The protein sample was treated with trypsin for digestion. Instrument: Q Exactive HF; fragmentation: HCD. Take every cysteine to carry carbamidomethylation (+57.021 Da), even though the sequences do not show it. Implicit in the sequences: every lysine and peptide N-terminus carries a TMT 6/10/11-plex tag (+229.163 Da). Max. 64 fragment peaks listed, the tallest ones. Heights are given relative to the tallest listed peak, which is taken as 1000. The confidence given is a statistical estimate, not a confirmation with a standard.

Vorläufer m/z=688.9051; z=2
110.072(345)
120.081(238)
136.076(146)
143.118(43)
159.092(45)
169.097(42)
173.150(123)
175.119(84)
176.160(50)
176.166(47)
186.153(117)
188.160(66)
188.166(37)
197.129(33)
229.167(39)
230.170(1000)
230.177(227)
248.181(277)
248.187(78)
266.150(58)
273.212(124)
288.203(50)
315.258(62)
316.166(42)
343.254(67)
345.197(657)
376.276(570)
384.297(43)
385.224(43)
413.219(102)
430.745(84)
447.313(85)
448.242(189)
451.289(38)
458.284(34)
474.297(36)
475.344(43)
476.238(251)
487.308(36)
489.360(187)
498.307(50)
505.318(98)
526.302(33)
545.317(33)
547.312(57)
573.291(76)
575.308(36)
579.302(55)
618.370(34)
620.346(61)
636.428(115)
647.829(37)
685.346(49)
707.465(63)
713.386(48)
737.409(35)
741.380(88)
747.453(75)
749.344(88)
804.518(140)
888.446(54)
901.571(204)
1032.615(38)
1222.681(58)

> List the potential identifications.
DMPPAFIK 99%

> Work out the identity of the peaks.
376.276 y1
489.360 y2
636.428 y3
707.465 y4
804.518 y5
901.571 y6
451.289 y6++
1032.615 y7
345.197 b1
476.238 b2
573.291 b3
741.380 b5
888.446 b6
448.242 a2
713.386 a5
266.150 int PPA
316.166 int PAF
413.219 int PPAF
526.302 int PPAFI
120.081 Imm-F
230.170 cleaved tag

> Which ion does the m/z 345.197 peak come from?
Ion b1 is the peak at m/z 345.197: the first residue (D), charge 1+.

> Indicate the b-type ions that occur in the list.
b1, b2, b3, b5 and b6.

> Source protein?
Vinculin (VCL, P18206), residues 73 to 80.

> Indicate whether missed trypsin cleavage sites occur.
Missed cleavages: none.